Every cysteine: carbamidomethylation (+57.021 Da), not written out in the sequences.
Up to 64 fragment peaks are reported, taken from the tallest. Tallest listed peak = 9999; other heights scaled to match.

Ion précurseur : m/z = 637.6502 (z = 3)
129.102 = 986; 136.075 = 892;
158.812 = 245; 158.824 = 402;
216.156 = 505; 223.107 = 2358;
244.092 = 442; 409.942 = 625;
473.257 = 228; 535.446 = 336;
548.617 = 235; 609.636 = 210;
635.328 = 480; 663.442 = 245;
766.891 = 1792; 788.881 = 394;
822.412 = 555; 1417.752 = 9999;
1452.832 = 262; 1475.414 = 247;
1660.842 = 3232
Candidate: SYQDPSNAQFLESIRR
Assignment confidence: 60%
Also possible: none of these, probability 40%
Observed mass: 1909.929 Da
Peak annotations: 136.075 immonium Y | 223.107 a2 | 244.092 internal-QD | 766.891 y13^2 | 822.412 y14-NH3^2 | 1417.752 y12 | 1660.842 y14

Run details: Organism: Homo sapiens. Recorded for this sample: strain: HCT116; material: cells; treatment: DSP crosslinking; extract: immunoprecipitation, on-bead tryptic digest. The digesting enzyme was trypsin. Which instrument? Q Exactive Plus. Peaks come from MaxQuant's processed lists, in which most multiply charged fragments are given as 1+.